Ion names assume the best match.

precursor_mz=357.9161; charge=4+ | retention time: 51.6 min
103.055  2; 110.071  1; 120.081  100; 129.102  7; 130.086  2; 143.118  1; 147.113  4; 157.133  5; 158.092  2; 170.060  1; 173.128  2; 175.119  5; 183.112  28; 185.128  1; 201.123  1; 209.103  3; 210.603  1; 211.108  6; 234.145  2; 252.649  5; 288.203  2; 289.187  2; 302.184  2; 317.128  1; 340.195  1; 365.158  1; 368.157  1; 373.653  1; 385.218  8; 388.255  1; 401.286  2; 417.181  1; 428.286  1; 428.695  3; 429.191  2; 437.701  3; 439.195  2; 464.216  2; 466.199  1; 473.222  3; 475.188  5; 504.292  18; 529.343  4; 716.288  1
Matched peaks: 147.113 -> y1 +K, 234.145 -> y2 +S, 317.128 -> y5++ +D(+37.95)FV, 437.701 -> y8++ +GIA, 473.222 -> y9++ +A, 209.103 -> b2 +AH, 475.188 -> b10++, 129.102 -> y1-H2O, 130.086 -> y1-NH3, 428.695 -> y8-H2O++, 429.191 -> y8-NH3++, 464.216 -> y9-H2O++, 365.158 -> b4-H2O, 466.199 -> b5-H2O, 157.133 -> int IA-CO, 185.128 -> int IA, 110.071 -> immonium H, 120.081 -> immonium F
Best hit: AHSSTAGIADFVSK + a calcium ion in place of two protons (+37.947 Da) (site open) 0.90
From protein: Phosphoglycerate kinase (AXG93_1543s1030, A0A176VXE6)
Position in protein: 253-266
Protein's organism: Marchantia polymorpha

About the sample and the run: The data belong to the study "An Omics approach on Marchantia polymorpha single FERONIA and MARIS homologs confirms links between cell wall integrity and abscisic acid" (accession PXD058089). Sample species: Marchantia polymorpha. Recorded for this sample: run type: fraction series; material: thallus with rhizoids; pooled conditions: Tak-1, Tak-2, Mpfer-1, Mpmri-1; extract: strong cation exchange fractionation; fraction: SCX fraction 8. enzyme=trypsin. The fragmentation method was HCD, and the measurements were made on Q Exactive Plus.